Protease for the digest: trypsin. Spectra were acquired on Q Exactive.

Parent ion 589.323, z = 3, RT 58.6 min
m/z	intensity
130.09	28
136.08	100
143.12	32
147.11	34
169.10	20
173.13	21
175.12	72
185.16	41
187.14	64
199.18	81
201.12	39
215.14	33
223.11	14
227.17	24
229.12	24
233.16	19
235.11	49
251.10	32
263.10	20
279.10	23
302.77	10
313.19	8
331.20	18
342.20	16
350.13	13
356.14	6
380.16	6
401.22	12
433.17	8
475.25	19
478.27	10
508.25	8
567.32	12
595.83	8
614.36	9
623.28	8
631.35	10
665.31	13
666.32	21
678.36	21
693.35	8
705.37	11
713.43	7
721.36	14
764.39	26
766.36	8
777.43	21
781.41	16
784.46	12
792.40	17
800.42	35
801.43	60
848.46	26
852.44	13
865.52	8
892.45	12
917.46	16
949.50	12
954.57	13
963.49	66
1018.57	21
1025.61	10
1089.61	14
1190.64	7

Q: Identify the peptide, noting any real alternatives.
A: LLDYATAGLAVAQM[Oxidation]KGK
Confidence: very strong
Other candidates: none

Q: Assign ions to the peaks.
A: {"y1-NH3": 130.09, "Y immonium": 136.08, "y1": 147.11, "a2": 199.18, "b2": 227.17, "int. AGLA": 313.19, "b3": 342.20, "int. DYA": 350.13, "y12^2": 595.83, "y6-CH4SO": 614.36, "y13^2": 631.35, "y6": 678.36, "y7-CH4SO": 713.43, "y7": 777.43, "y8-CH4SO": 784.46, "b16-H2O^2": 801.43, "y8": 848.46, "y10-CH4SO": 954.57, "y10": 1018.57, "y11-CH4SO": 1025.61, "y11": 1089.61, "y12": 1190.64}

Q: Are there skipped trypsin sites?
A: 1; cleavage was missed after K15.

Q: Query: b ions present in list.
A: b2 and b3.